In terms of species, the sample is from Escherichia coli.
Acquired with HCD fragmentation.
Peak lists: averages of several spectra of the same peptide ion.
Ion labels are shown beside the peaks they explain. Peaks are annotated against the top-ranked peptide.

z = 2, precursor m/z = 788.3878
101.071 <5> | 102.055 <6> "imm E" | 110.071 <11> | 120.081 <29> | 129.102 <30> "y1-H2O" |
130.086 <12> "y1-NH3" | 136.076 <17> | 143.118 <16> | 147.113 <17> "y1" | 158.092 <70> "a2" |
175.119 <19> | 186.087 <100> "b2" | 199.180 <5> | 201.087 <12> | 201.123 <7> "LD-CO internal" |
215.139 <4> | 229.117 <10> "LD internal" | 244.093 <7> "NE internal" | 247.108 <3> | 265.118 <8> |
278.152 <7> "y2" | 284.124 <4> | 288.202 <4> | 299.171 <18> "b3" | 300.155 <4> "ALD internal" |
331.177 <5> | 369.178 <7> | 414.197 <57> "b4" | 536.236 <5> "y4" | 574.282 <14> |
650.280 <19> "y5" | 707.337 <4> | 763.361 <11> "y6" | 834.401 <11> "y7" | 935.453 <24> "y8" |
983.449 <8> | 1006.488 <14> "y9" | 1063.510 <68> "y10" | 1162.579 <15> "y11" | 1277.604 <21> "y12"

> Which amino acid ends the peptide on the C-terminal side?
K, that is, lysine.

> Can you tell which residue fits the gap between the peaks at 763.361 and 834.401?
The residue mass of alanine (A) is 71.037, which matches the gap of 71.040.

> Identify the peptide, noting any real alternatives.
[+57.0215]-GALDVGATAINEEMK
Reliability: 99%

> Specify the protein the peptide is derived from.
NADP-dependent malic enzyme (maeB, P76558), residues 330 to 344.